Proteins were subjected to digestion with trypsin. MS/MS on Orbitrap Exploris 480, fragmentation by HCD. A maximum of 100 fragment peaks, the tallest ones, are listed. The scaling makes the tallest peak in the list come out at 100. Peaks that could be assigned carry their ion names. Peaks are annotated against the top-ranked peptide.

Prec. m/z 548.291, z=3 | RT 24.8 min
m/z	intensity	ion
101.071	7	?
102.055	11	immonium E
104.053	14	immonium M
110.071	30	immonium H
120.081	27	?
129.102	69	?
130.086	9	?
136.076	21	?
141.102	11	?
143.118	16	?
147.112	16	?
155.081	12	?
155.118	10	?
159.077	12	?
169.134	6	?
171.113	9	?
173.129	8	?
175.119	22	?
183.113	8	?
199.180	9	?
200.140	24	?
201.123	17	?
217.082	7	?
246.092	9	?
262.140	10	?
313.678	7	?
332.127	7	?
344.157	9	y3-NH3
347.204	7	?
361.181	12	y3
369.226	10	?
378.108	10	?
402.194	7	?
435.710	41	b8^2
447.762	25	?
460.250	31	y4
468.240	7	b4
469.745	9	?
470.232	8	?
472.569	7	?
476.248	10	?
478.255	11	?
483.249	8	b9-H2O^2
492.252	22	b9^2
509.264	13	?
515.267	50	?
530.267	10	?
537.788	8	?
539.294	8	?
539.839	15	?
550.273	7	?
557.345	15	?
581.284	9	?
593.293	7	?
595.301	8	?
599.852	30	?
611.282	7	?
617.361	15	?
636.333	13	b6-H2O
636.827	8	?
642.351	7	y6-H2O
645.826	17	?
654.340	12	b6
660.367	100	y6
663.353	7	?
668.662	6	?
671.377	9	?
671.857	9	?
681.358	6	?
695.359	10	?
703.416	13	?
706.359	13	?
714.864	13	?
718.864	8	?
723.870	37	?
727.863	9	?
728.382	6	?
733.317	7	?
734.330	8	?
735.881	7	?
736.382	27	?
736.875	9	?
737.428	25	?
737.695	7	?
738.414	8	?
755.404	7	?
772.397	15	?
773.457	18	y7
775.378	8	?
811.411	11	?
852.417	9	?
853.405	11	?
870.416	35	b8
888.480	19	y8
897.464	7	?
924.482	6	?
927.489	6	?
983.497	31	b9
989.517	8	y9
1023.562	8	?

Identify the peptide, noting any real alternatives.
MKHASVTDLLSVREG
Confidence: 99%

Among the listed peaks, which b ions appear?
b4, b6, b8 and b9.

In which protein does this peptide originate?
FtsX-like permease family protein (Amuc_0334, B2UMW7), residues 927 to 941.

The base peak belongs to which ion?
The peak at m/z 660.367 is assigned to y6, which represents the last 6 residues (LSVREG), charge 1+.